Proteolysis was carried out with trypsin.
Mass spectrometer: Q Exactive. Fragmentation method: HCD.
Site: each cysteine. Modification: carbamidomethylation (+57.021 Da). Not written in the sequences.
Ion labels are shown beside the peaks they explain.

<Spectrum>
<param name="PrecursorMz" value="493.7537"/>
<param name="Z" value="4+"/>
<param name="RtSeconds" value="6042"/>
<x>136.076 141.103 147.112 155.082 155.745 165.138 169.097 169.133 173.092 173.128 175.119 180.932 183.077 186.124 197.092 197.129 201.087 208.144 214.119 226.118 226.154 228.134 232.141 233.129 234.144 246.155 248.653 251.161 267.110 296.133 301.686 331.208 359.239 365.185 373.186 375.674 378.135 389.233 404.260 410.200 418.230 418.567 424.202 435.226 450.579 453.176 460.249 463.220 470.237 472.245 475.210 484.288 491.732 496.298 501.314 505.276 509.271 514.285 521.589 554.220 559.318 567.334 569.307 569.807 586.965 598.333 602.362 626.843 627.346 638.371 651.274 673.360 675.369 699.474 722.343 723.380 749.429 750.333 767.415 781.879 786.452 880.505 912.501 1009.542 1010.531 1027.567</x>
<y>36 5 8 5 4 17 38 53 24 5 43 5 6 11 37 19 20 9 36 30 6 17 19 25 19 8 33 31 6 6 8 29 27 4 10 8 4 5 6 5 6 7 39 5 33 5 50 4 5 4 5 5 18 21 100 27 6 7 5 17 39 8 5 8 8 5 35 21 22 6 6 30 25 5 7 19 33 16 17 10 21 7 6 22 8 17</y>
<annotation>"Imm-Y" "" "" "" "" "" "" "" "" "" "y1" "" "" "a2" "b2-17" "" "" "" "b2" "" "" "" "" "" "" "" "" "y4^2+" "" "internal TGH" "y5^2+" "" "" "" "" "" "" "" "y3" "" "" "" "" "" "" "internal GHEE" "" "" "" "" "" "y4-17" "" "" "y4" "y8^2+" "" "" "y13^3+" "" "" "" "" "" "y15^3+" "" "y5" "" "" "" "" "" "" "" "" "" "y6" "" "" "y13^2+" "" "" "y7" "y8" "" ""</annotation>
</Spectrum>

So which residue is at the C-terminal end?
It is arginine (R).

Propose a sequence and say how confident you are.
VNPVTGHEEPYFTPTKR - 0.99
Likely also present: KPPQFIEAAHIAR, 3+, precursor 493.28. Ions: b2 226.15, y2 246.16, y3 359.24, y4 496.30, y5 567.33, b5 598.33, y6 638.37, y7 767.42, y8 880.51, y9 1027.57